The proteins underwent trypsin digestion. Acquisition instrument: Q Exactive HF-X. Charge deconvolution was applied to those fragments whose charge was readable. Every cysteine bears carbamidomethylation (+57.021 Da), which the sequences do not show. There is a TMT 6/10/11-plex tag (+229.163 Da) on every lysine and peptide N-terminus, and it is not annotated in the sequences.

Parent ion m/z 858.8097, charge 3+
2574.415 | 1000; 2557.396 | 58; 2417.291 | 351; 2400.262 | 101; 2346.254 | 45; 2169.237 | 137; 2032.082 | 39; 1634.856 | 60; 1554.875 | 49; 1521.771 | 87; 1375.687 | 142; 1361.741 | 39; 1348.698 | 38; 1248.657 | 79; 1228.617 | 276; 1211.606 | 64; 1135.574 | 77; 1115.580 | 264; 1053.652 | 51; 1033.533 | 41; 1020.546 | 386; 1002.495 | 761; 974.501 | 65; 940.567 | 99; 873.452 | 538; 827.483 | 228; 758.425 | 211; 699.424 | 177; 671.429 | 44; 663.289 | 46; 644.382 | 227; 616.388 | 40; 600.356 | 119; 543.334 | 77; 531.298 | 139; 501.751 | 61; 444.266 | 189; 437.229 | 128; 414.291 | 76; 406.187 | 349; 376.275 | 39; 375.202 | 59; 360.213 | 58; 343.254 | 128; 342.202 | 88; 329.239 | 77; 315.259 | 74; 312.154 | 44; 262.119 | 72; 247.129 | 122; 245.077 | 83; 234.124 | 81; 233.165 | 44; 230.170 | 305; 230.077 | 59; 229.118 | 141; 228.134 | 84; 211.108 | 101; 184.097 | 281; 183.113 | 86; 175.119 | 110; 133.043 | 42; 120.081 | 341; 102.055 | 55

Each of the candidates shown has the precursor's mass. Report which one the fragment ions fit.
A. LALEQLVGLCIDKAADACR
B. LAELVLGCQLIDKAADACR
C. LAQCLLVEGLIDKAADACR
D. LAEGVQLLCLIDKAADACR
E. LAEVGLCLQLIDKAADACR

Option D. Ion types: b and y; matched: 13 for A, 14 for B, 12 for C, 20 for D and 15 for E.

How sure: high
Peak assignments:
m/z 102.055: immonium E
m/z 133.043: immonium C(cam)
m/z 175.119: y1
m/z 230.170: intact tag
m/z 315.259: a1
m/z 342.202: internal LID
m/z 343.254: b1
m/z 406.187: y3
m/z 414.291: b2
m/z 543.334: b3
m/z 600.356: b4
m/z 663.289: y6
m/z 671.429: a5
m/z 699.424: b5
m/z 827.483: b6
m/z 940.567: b7
m/z 1020.546: y7
m/z 1053.652: b8
m/z 1135.574: y8
m/z 1248.657: y9
m/z 1361.741: y10
m/z 1521.771: y11
m/z 1554.875: b12
m/z 1634.856: y12
m/z 2032.082: y16
m/z 2169.237: b16
m/z 2574.415: parent